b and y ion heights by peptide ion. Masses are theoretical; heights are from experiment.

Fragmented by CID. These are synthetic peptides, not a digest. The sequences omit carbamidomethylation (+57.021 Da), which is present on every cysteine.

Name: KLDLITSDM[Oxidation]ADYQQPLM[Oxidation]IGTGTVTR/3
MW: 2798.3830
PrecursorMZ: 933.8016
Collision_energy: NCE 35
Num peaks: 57
276.167 2 y2+
292.194 1 b5++
317.680 1 y6++
346.190 1 y7++
357.213 2 b3+
375.235 3 y3+
386.234 1 b7++
470.297 3 b4+
476.250 6 y9++
476.283 6 y4+
517.265 1 b9++
532.792 1 y10++
533.304 14 y5+
581.318 29 y11++
583.381 24 b5+
610.297 2 b11++
634.352 11 y6+
645.348 18 y12++
684.429 8 b6+
691.373 70 y7+
709.377 7 y13++
755.858 9 b13++
771.461 5 b7+
790.909 9 y14++
804.457 32 y8+
819.888 72 b14++
848.422 2 y15++
868.414 8 b15++
883.941 1 y16++
886.488 6 b8+
924.956 2 b16++
951.493 16 y9+
957.458 1 y17++
1033.523 5 b9+
1055.016 35 b18++
1058.488 7 y19++
1064.577 5 y10+
1083.526 3 b19++
1104.561 6 b10+
1109.012 17 y20++
1134.050 9 b20++
1161.630 100 y11+
1162.561 82 b21++
1165.554 4 y21++
1213.085 1 b22++
1219.588 13 b11+
1279.609 1 y23++
1289.688 12 y12+
1313.143 1 b24++
1382.651 12 b12+
1417.747 2 y13+
1510.709 14 b13+
1580.810 1 y14+
1638.768 27 b14+
1695.837 1 y15+
1766.874 1 y16+
1848.905 1 b16+

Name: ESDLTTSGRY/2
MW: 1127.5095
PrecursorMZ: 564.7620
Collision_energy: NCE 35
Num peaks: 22
182.081 4 y1+
217.082 1 b2+
292.145 1 y5++
332.109 8 b3+
338.182 4 y2+
342.669 1 y6++
395.204 36 y3+
399.211 21 y7++
445.193 9 b4+
456.725 6 y8++
474.225 8 b9++
482.236 63 y4+
500.241 3 y9++
583.283 100 y5+
647.288 4 b6+
684.331 94 y6+
734.320 4 b7+
791.342 1 b8+
797.415 8 y7+
912.442 8 y8+
947.443 8 b9+
999.474 1 y9+

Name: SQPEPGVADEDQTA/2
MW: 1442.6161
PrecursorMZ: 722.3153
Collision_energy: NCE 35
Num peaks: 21
216.098 3 b2+
313.151 1 b3+
319.161 1 y3+
434.188 2 y4+
442.193 30 b4+
539.246 1 b5+
563.231 4 y5+
596.267 2 b6+
678.258 55 y6+
695.336 63 b7+
749.295 56 y7+
766.373 44 b8+
848.363 1 y8+
881.400 11 b9+
905.385 1 y9+
1002.437 100 y10+
1010.443 5 b10+
1125.469 2 b11+
1131.480 1 y11+
1228.533 1 y12+
1253.528 8 b12+

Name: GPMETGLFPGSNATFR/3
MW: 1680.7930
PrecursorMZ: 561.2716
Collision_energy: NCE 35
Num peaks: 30
175.119 1 y1+
212.121 1 y3++
286.122 2 b3+
304.661 2 y5++
322.187 2 y2+
348.177 2 y6++
415.165 2 b4+
423.235 12 y3+
425.214 100 y8++
494.272 8 y4+
498.749 16 y9++
516.212 4 b5+
555.291 7 y10++
573.234 1 b6+
608.315 6 y5+
634.325 1 y12++
686.318 9 b7+
695.347 2 y6+
698.846 1 y13++
752.369 6 y7+
764.367 1 y14++
812.893 1 y15++
833.386 23 b8+
849.421 13 y8+
930.439 1 b9+
987.460 1 b10+
996.490 1 y9+
1074.492 1 b11+
1109.574 1 y10+
1166.595 1 y11+

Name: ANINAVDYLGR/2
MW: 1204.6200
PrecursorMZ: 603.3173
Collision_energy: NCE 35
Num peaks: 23
175.119 1 y1+
186.087 18 b2+
232.140 28 y2+
299.171 18 b3+
312.161 1 y5++
345.224 20 y3+
397.214 1 y7++
413.214 13 b4+
454.235 1 y8++
484.251 47 b5+
508.288 31 y4+
510.777 45 y9++
583.320 28 b6+
623.315 100 y5+
698.347 15 b7+
722.383 99 y6+
793.420 50 y7+
861.410 10 b8+
907.463 94 y8+
974.494 21 b9+
1020.547 28 y9+
1031.516 4 b10+
1134.590 1 y10+

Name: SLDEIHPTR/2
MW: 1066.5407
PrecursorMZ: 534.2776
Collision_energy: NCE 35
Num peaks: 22
175.119 3 y1+
201.123 6 b2+
255.643 3 y4++
276.167 2 y2+
312.185 5 y5++
316.150 9 b3+
348.172 1 b6++
373.219 100 y3+
376.706 5 y6++
434.220 46 y7++
445.193 23 b4+
447.222 1 b8++
490.762 5 y8++
510.278 90 y4+
558.277 9 b5+
623.362 24 y5+
695.336 63 b6+
752.405 13 y6+
792.389 2 b7+
867.432 34 y7+
893.436 2 b8+
980.516 1 y8+

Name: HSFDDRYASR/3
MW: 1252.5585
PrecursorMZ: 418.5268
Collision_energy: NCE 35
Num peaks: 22
167.098 1 y3++
175.119 1 y1+
225.098 3 b2+
244.100 1 b4++
248.629 1 y4++
262.151 1 y2+
326.680 14 y5++
333.188 1 y3+
372.167 1 b3+
379.664 1 b6++
384.193 100 y6++
441.707 1 y7++
487.194 25 b4+
496.251 2 y4+
515.241 5 y8++
540.231 1 b9++
558.757 20 y9++
602.221 2 b5+
652.353 1 y5+
758.322 1 b6+
882.406 1 y7+
992.422 1 b8+

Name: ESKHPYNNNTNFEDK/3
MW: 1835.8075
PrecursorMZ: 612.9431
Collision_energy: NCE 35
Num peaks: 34
217.082 1 b2+
262.140 23 y2+
269.629 1 y4++
345.177 1 b3+
371.680 2 b6++
391.182 2 y3+
428.701 2 b7++
434.196 2 y7++
482.236 7 b4+
485.723 2 b8++
538.251 8 y4+
542.744 4 b9++
548.239 12 y9++
593.268 3 b10++
629.770 1 y10++
650.289 2 b11++
652.294 23 y5+
678.297 100 y11++
742.352 3 b6+
746.826 9 y12++
753.341 26 y6+
788.345 24 b13++
810.874 10 y13++
845.858 13 b14++
854.390 3 y14++
856.395 1 b7+
867.384 11 y7+
970.438 1 b8+
981.427 6 y8+
1084.481 1 b9+
1095.470 9 y9+
1185.528 1 b10+
1258.533 1 y10+
1446.640 1 b12+

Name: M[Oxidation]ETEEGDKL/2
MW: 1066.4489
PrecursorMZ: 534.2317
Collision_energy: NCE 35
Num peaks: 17
260.197 28 y2+
277.085 56 b2+
375.224 7 y3+
378.133 17 b3+
396.193 5 y7++
432.245 53 y4+
460.714 5 y8++
468.684 30 b8++
507.176 43 b4+
561.288 31 y5+
636.218 23 b5+
690.330 34 y6+
693.240 4 b6+
791.378 100 y7+
808.267 41 b7+
920.421 10 y8+
936.362 13 b8+

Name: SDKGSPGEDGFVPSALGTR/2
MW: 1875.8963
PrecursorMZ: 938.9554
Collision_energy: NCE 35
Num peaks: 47
276.167 1 y2+
331.161 1 b3+
333.188 3 y3+
388.183 2 b4+
437.183 1 b9++
446.272 2 y4+
465.694 1 b10++
474.269 1 y9++
475.215 15 b5+
517.309 2 y5+
539.228 1 b11++
560.293 1 y11++
572.267 1 b6+
604.341 2 y6+
624.815 1 y12++
629.289 1 b7+
637.288 1 b13++
653.325 1 y13++
680.804 1 b14++
701.394 100 y7+
716.323 1 b15++
745.368 1 y15++
758.332 7 b8+
773.878 1 y16++
800.462 17 y8+
801.376 4 b17++
837.926 24 y17++
873.358 28 b9+
895.439 3 y18++
930.380 33 b10+
947.531 4 y9+
1004.552 54 y10+
1077.448 7 b11+
1119.579 19 y11+
1176.517 36 b12+
1248.622 4 y12+
1273.570 1 b13+
1305.643 5 y13+
1360.602 1 b14+
1402.696 68 y14+
1431.639 2 b15+
1489.728 6 y15+
1544.723 3 b16+
1546.750 15 y16+
1601.744 1 b17+
1674.845 1 y17+
1702.792 2 b18+

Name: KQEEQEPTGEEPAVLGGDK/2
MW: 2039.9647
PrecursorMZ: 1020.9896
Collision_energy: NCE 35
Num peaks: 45
319.161 1 y3+
376.183 12 y4+
386.203 3 b3+
443.237 1 y9++
489.267 19 y5+
514.238 2 b9++
515.246 4 b4+
536.269 1 y11++
588.335 7 y6+
643.281 5 b11++
643.305 5 b5+
659.372 2 y7+
727.326 1 b13++
756.425 54 y8+
772.347 28 b6+
776.860 2 b14++
828.392 1 y16++
833.402 3 b15++
861.913 1 b16++
869.400 2 b7+
885.468 18 y9+
890.423 1 b17++
892.913 1 y17++
947.937 16 b18++
956.942 9 y18++
970.448 6 b8+
1014.510 1 y10+
1027.469 1 b9+
1071.532 15 y11+
1156.512 14 b10+
1172.579 4 y12+
1269.632 100 y13+
1285.554 31 b11+
1382.607 2 b12+
1398.675 14 y14+
1453.644 5 b13+
1526.733 5 y15+
1552.713 17 b14+
1655.776 4 y16+
1665.797 11 b15+
1722.818 3 b16+
1779.840 1 b17+
1784.818 6 y17+
1894.866 2 b18+
1912.877 1 y18+

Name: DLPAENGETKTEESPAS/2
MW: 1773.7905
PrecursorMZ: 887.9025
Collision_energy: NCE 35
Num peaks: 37
274.140 6 y3+
326.171 1 b3+
361.172 7 y4+
397.208 2 b4+
475.227 1 y9++
490.214 2 y5+
526.251 3 b5+
528.254 1 b10++
568.259 1 y11++
619.257 2 y6+
625.281 1 y12++
640.294 3 b6+
643.299 2 b12++
697.315 3 b7+
707.820 4 b13++
720.305 10 y7+
725.321 1 y14++
751.336 6 b14++
773.847 100 y15++
799.863 8 b15++
826.358 24 b8+
830.389 35 y16++
835.381 48 b16++
848.400 9 y8+
927.405 4 b9+
949.447 5 y9+
1055.500 5 b10+
1078.490 2 y10+
1135.511 5 y11+
1156.548 4 b11+
1249.554 5 y12+
1285.591 6 b12+
1378.597 2 y13+
1414.633 19 b13+
1449.634 1 y14+
1501.665 28 b14+
1546.687 1 y15+

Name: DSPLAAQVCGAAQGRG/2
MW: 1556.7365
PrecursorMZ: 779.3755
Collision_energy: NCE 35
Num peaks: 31
232.140 1 y2+
289.162 12 y3+
300.119 2 b3+
413.203 7 b4+
417.220 14 y4+
438.211 3 y9++
484.240 16 b5+
488.258 26 y5+
502.241 2 y10++
555.277 20 b6+
559.295 9 y6+
573.278 17 y12++
616.316 34 y7+
678.346 100 y14++
683.336 16 b7+
721.862 12 y15++
741.860 45 b15++
776.347 1 y8+
782.404 2 b8+
875.415 33 y9+
942.435 19 b9+
999.456 5 b10+
1003.474 35 y10+
1070.494 20 b11+
1074.511 38 y11+
1141.531 15 b12+
1145.548 17 y12+
1258.632 1 y13+
1269.589 17 b13+
1326.611 3 b14+
1355.685 1 y14+

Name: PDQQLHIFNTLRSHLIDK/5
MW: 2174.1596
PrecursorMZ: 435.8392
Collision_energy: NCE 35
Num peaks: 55
131.574 1 y2++
147.113 10 y1+
188.116 1 y3++
209.127 2 y5+++
213.087 20 b2+
244.658 25 y4++
262.140 21 y2+
290.171 1 y7+++
313.187 1 y5++
327.866 1 y8+++
341.146 5 b3+
360.177 25 b6++
361.549 4 y9+++
375.224 37 y3+
399.563 16 y10+++
416.719 17 b7++
448.586 8 y11+++
469.204 13 b4+
486.281 39 y12+++
488.308 13 y4+
488.597 13 b12+++
490.253 5 b8++
491.296 17 y8++
517.607 4 b13+++
531.967 46 y13+++
541.819 10 y9++
547.275 5 b9++
563.294 100 b14+++
569.662 13 y14+++
582.288 8 b5+
597.799 4 b10++
598.841 29 y10++
600.988 29 b15+++
612.348 12 y15+++
625.367 1 y5+
638.683 2 b16+++
655.034 1 y16+++
672.375 25 y11++
693.376 1 y17+++
712.399 1 y6+
719.347 5 b6+
728.917 10 y12++
732.391 1 b12++
775.907 4 b13++
797.447 3 y13++
832.431 2 b7+
844.437 8 b14++
853.989 1 y14++
868.500 1 y7+
900.979 1 b15++
979.500 1 b8+
981.584 1 y8+
1082.632 1 y9+
1194.590 1 b10+
1196.675 1 y10+